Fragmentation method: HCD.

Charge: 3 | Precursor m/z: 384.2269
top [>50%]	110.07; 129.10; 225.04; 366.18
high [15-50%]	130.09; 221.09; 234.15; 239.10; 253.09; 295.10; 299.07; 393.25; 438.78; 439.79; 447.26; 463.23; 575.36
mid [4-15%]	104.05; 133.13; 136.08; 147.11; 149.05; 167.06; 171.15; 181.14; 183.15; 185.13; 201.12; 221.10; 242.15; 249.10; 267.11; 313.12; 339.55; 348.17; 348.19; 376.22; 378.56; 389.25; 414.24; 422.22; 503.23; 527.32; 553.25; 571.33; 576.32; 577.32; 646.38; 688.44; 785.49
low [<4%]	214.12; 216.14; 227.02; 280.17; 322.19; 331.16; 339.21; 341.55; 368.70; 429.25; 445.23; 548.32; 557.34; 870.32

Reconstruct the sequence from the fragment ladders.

Given a precursor m/z of 384.2269 and a charge of 3+, the neutral mass equals 1149.659 Da.

y ions, from the C-terminus, starting at water plus a proton (19.018):
y1 147.11: +128.09 = K
y2 234.15: +87.04 = S
y3 348.19: +114.04 = N
y4 447.26: +99.07 = V
y5 575.36: +128.10 = K
y6 688.44: +113.08 = L/I
y7 785.49: +97.05 = P
The gap from the last y ion to the whole peptide (MH+) is 365.18, which corresponds to residues not identified by this step

b series, N-terminal end first, starting from the mass of a proton (1.007):
b2 253.09: +252.08 = a gap, perhaps D + H
b3 366.18: +113.09 = L/I
b4 463.23: +97.05 = P
b5 576.32: +113.09 = L/I

These steps get as far as [gap 252.08]LPLKVNSK, leaving the gaps open. I and L are not distinguished.

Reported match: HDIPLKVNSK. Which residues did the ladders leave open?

HD accounts for the 252.08 gap (calc. 252.086).
Its calculated mass is 1149.651 Da, and the precursor gives 1149.659.

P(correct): 99%
Marked peaks:
y1 147.11
y2 234.15
y3 348.19
y4 447.26
y5 575.36
y6 688.44
y7 785.49
y7^2 393.25
b2 253.09
b3 366.18
b4 463.23
b5 576.32
y1-18 129.10
y1-17 130.09
y2-18 216.14
y3-17 331.16
y4-18 429.25
y5-18 557.34
b3-18 348.17
a5 548.32
internal VN 214.12
immonium H 110.07